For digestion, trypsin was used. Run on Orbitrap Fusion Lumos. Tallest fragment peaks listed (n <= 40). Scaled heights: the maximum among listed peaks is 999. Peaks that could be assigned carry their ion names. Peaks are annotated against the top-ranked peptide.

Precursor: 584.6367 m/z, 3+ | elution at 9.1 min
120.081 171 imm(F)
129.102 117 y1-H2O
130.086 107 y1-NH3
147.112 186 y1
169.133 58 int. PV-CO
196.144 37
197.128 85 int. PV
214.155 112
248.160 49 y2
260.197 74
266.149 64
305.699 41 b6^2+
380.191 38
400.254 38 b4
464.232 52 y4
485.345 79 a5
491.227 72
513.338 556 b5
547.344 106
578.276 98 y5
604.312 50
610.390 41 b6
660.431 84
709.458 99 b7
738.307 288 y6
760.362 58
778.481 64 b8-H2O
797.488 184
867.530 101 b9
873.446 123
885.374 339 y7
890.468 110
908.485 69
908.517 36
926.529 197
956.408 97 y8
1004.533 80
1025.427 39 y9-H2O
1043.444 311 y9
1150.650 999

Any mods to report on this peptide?
The answer is yes: carbamidomethylation on C11.

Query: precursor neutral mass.
By the relation M = (m/z − 1.00728) × 3, M is 1750.888 Da.

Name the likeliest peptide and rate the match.
1) KLSAIPVSAFC(cam)NSETK	high, 99%